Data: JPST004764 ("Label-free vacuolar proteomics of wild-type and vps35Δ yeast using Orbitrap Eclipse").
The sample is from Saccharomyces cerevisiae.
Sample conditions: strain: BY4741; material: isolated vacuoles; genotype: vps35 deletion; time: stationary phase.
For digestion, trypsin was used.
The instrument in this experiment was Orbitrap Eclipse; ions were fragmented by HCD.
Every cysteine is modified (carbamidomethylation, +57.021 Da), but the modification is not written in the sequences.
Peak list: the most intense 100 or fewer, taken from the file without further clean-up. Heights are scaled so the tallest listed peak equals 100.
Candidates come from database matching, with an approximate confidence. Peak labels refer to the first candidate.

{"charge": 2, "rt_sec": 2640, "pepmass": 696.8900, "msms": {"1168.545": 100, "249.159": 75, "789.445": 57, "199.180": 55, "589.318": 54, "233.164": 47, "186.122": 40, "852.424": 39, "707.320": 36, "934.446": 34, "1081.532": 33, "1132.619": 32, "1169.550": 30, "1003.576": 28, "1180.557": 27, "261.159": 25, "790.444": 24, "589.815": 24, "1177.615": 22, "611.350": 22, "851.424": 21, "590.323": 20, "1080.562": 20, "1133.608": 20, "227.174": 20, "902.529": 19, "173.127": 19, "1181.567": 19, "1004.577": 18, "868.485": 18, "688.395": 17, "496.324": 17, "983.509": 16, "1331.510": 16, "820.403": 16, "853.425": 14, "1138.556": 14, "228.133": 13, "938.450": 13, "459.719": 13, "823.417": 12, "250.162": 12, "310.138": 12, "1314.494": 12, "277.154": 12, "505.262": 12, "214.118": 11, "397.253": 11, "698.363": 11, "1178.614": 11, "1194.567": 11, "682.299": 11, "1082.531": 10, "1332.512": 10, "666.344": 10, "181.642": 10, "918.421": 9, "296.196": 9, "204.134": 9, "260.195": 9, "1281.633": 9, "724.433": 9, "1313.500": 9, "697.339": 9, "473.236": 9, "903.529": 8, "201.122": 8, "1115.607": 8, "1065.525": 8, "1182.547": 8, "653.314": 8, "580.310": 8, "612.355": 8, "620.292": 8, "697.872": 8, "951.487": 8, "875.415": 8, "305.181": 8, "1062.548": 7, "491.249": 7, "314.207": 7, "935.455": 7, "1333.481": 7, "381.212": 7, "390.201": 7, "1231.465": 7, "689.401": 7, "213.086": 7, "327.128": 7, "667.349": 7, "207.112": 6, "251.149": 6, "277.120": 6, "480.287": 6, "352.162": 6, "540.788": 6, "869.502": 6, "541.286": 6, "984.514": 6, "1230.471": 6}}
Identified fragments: 260.195 (y2 +IK) | 688.395 (y7) | 789.445 (y8 +T) | 902.529 (y9 +I) | 1003.576 (y10 +T) | 1132.619 (y11 +E) | 261.159 (b2 +LF) | 390.201 (b3 +E) | 491.249 (b4 +T) | 1062.548 (b10) | 314.207 (y3-NH3) | 473.236 (b4-H2O) | 233.164 (a2) | 689.401 (y7 isotope) | 790.444 (y8 isotope) | 903.529 (y9 isotope) | 1004.577 (y10 isotope)
Call: LFETITVNSGAIK [99%]
Formula: C63H105N15O20; Share of listed intensity explained: 20%; Bonds covered: 7 of 12; Source protein: Heat shock protein 70 homolog LHS1 (LHS1, P36016); Protein positions: 500-512; Observed mass: 1391.765 Da
Further peaks fit a co-eluting peptide: YLGGENDNDLDHYTPPDGSLDVHLK, 4+, precursor 696.82. Ions: 277.154 (b2) | 397.253 (y3) | 496.324 (y4) | 611.350 (y5) | 724.433 (y6) | 868.485 (y8) | 983.509 (y9) | 1080.562 (y10) | 1177.615 (y11)